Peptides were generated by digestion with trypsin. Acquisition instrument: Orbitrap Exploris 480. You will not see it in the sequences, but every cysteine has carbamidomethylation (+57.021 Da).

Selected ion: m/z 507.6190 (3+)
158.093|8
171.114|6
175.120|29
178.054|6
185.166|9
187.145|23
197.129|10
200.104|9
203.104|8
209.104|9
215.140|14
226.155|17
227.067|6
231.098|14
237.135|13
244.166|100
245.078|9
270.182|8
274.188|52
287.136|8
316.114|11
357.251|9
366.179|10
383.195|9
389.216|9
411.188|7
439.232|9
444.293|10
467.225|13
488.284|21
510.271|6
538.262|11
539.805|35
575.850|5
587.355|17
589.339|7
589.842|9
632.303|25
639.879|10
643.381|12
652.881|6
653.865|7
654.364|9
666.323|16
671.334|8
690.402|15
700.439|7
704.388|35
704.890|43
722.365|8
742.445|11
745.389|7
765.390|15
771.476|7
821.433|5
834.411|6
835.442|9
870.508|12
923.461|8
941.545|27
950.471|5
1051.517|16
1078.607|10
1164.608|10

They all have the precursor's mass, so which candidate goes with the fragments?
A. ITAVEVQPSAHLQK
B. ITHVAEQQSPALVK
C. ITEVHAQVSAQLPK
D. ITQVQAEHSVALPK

Option C. b and y ions matched in the spectrum: 3 for A, 5 for B, 13 for C and 6 for D.

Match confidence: 99%
Fragment matches:
187.145,a2
197.129,b2-H2O
215.140,b2
226.155,y2-H2O
244.166,y2
287.136,int. SAQ
357.251,y3
366.179,int. EVH
467.225,int. TEVH
539.805,y10(2+)
589.339,y11(2+)
589.842,y11(2+) M+1
643.381,y6
653.865,y12(2+)
654.364,y12(2+) M+1
704.388,y13(2+)
704.890,y13(2+) M+1
742.445,y7
870.508,y8
941.545,y9
1078.607,y10
1164.608,b11